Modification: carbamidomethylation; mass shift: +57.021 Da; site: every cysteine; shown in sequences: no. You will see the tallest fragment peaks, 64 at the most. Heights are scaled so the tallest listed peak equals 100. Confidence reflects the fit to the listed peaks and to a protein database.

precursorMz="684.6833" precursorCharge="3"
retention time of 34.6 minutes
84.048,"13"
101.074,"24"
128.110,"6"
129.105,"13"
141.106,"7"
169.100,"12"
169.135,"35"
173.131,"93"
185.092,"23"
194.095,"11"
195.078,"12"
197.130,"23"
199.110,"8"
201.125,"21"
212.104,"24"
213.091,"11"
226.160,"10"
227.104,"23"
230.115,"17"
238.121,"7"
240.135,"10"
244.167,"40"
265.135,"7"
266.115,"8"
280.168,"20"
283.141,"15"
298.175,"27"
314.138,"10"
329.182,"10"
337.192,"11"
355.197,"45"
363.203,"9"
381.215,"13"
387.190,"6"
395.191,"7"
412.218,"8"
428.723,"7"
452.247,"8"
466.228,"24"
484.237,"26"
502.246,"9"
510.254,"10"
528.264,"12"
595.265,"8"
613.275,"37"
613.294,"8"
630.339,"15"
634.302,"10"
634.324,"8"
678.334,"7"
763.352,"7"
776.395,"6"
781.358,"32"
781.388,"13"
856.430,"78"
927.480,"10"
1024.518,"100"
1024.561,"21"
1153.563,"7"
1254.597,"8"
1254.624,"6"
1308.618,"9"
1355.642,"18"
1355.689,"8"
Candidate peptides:
#1 TVQTAPVTTEPAPEKEEPK (0.99)
Modifications: none
Molecular formula: C89H146N22O33
Calculated monoisotopic mass: 2051.0423 Da
Backbone bonds with an ion: 12 of 18
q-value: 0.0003
Observed mass: 2051.028 Da
Order taken from the database: T1-V2, T4-A5, P6-V7, P13-E14, P18-K19
Peak identities:
y9 1024.518
a2 173.131
y7 856.430
y3-H2O 355.197
y2 244.167
int PVT 298.175
b5-NH3 484.237
int QT-H2O 212.104
int EP 227.104
b2 201.125
int QT 230.115
y5 630.339
int PVTTE 528.264
b3 329.182
y8 927.480
y4 502.246
b4-H2O 412.218
y12 1355.689
y12²⁺ 678.334
y10 1153.563
int EPAP 395.191
y7²⁺ 428.723
y11 1254.624
y14²⁺ 776.395

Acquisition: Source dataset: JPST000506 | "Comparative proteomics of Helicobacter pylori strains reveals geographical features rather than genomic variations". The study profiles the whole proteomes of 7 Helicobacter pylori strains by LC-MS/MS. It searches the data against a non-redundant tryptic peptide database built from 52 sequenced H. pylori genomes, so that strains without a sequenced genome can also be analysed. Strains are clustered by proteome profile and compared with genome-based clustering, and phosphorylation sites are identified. The sample: organism: Helicobacter pylori. The protease here was trypsin.